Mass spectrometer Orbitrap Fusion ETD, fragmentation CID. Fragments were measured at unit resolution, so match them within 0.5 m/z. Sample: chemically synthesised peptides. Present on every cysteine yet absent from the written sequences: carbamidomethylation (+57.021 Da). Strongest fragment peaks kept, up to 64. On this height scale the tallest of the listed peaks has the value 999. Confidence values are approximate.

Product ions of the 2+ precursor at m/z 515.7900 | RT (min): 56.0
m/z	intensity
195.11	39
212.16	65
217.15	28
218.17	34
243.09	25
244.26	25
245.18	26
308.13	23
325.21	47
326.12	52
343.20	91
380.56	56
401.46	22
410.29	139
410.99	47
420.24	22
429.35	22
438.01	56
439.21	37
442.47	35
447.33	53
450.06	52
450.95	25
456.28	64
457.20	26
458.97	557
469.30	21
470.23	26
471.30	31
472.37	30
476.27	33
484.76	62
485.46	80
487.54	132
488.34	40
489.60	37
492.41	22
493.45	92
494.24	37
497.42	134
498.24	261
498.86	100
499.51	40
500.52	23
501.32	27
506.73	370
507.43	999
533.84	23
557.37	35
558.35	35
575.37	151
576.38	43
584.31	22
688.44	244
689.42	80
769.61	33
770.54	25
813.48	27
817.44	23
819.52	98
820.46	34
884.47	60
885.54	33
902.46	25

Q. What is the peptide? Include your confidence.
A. NPMIQTKAK 99%

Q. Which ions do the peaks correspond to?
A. y2 = 218.17 | y4 = 447.33 | y5 = 575.37 | y6 = 688.44 | y7 = 819.52 | y7^2+ = 410.29 | y8^2+ = 458.97 | b2 = 212.16 | b3 = 343.20 | b4 = 456.28 | b5 = 584.31 | b7 = 813.48 | b8 = 884.47 | y4-18 = 429.35 | y5-18 = 557.37 | b2-17 = 195.11 | b3-18 = 325.21 | b3-17 = 326.12 | precursor-18^2+ = 506.73 | b4 13C = 457.20 | y5 13C = 576.38 | y6 13C = 689.42 | y7 13C = 820.46 | b8 13C = 885.54

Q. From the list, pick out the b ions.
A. b2, b3, b4, b5, b7 and b8.

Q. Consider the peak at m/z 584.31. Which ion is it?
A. m/z 584.31 represents b5, namely the first 5 residues (NPMIQ), charge 1+.

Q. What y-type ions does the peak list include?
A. y2, y4, y5, y6, y7 and y8.